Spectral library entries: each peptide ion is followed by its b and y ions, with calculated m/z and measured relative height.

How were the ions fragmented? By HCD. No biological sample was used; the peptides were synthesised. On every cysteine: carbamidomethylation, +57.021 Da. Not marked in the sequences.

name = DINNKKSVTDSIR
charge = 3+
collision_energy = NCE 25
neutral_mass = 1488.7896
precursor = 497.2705
m/z	Rel. Int.	Ion
175.1190	68	y1
229.1183	226	b2
288.2030	15	y2
296.1585	54	y5^2
343.1612	35	b3
345.6927	27	y6^2
375.2350	170	y3
389.2087	22	y7^2
400.7167	84	b7^2
450.2509	181	b8^2
453.2562	95	y8^2
457.2041	11	b4
490.2620	246	y4
500.7747	33	b9^2
517.3036	91	y9^2
558.2882	117	b10^2
574.3251	136	y10^2
585.2991	12	b5
591.3097	554	y5
601.8042	16	b11^2
631.3466	1000	y11^2
658.3463	15	b12^2
690.3781	68	y6
713.3940	69	b6
777.4101	114	y7
800.4261	15	b7
899.4945	12	b8
905.5051	26	y8
$$$$

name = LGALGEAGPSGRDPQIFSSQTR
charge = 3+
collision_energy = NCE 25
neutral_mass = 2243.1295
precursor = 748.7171
m/z	Rel. Int.	Ion
171.1128	151	b2
175.1190	34	y1
242.1499	521	b3
355.2340	111	b4
412.2554	49	b5
491.2572	19	y4
532.2802	90	y9^2
533.7856	17	b12^2
541.2980	120	b6
578.2892	77	y5
591.2991	44	b13^2
612.3351	121	b7
669.3566	89	b8
696.3549	100	y12^2
703.8548	83	b15^2
725.3577	172	y6
739.8710	119	y13^2
760.3968	50	b16^2
788.3973	562	y14^2
816.9081	873	y15^2
838.4418	90	y7
852.4266	670	y16^2
853.4414	276	b10
916.9479	236	y17^2
945.4587	1000	y18^2
966.5003	39	y8
1002.0007	144	y19^2
1037.5193	49	y20^2
1063.5531	95	y9
1066.0300	77	y21^2
1181.5909	31	b13
$$$$

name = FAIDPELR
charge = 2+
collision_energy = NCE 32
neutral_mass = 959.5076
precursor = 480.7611
m/z	Rel. Int.	Ion
175.1190	42	y1
219.1128	290	b2
257.6528	104	y4^2
288.2030	153	y2
315.1663	5	y5^2
332.1969	12	b3
371.7083	3	y6^2
417.2456	14	y3
447.2238	14	b4
514.2984	1000	y4
629.3253	215	y5
742.4094	265	y6
813.4465	129	y7
$$$$

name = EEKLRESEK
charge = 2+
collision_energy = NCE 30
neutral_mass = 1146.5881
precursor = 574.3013
m/z	Rel. Int.	Ion
147.1128	1000	y1
363.1874	121	y3
445.2587	263	y7^2
501.2485	108	b8^2
509.7800	270	y8^2
648.3311	290	y5
761.4152	122	y6
1001.4898	433	b8
$$$$

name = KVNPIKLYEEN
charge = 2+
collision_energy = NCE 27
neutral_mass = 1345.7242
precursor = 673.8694
m/z	Rel. Int.	Ion
133.0608	428	y1
228.1707	404	b2
262.1034	275	y2
342.2136	551	b3
391.1460	147	y3
439.2664	26	b4
478.8000	51	b8^2
503.2662	121	y8^2
543.3213	194	b9^2
552.3504	388	b5
554.2093	198	y4
560.2877	108	y9^2
607.8426	767	b10^2
667.2933	153	y5
680.4454	276	b6
793.5294	308	b7
795.3883	299	y6
908.4724	65	y7
956.5928	244	b8
1005.5251	1000	y8
1085.6354	351	b9
1119.5681	768	y9
1214.6780	135	b10
1218.6365	311	y10
$$$$

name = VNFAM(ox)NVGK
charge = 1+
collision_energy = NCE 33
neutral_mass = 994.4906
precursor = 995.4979
m/z	Rel. Int.	Ion
147.1128	72	y1
204.1343	377	y2
214.1186	1000	b2
303.2027	373	y3
361.1870	888	b3
417.2456	966	y4
432.2242	600	b4
564.2810	563	y5
579.2595	501	b5
635.3181	289	y6
693.3025	499	b6
782.3865	220	y7
792.3709	291	b7
896.4294	185	y8
$$$$

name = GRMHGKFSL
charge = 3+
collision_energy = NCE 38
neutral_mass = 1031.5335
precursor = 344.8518
m/z	Rel. Int.	Ion
110.0706	1000	immonium H
132.1019	327	y1
214.1299	802	b2
219.1339	89	y2
241.6183	212	b4^2
270.1290	71	b5^2
334.1765	175	b6^2
345.1703	202	b3
407.7107	61	b7^2
451.2267	8	b8^2
482.2292	264	b4
539.2507	405	b5
551.3188	9	y5
667.3457	129	b6
$$$$

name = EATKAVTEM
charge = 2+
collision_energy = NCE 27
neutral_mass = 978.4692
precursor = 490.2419
m/z	Rel. Int.	Ion
150.0583	1000	y1
201.0870	60	b2
279.1009	107	y2
302.1347	11	b3
380.1486	153	y3
415.7163	9	b8^2
430.2296	23	b4
479.2170	13	y4
550.2542	16	y5
600.3351	112	b6
678.3491	64	y6
701.3828	100	b7
779.3968	191	y7
830.4254	184	b8
850.4339	30	y8
$$$$

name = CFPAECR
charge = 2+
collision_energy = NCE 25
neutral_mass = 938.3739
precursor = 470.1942
m/z	Rel. Int.	Ion
175.1190	10	y1
308.1064	148	b2
316.6447	271	y5^2
335.1496	34	y2
390.1789	22	y6^2
405.1591	4	b3
464.1922	20	y3
535.2293	50	y4
632.2820	1000	y5
779.3505	11	y6
$$$$